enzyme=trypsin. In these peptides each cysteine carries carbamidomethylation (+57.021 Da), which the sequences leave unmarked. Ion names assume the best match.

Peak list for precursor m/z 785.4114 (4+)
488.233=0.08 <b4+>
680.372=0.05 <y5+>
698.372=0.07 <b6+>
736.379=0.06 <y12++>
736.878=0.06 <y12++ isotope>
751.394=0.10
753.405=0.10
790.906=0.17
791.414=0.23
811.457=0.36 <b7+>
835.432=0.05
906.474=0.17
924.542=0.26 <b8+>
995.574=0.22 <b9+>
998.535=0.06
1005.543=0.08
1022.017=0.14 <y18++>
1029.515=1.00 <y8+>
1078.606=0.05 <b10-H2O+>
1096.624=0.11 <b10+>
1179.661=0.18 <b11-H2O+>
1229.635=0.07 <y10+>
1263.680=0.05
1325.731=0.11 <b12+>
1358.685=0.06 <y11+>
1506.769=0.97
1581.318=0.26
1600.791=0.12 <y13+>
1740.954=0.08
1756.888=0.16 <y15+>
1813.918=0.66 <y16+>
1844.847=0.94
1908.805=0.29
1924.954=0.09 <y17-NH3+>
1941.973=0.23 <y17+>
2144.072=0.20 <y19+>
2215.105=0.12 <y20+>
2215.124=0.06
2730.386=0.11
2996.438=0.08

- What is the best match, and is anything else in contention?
  TEKEPILIATTQGGVEIESIPHDQLYTR
Probability: 0.99
Other contenders: n/a

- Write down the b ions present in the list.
  b4, b6, b7, b8, b9, b10 and b12.

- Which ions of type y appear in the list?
  y5, y8, y10, y11, y12, y13, y15, y16, y17, y18, y19 and y20.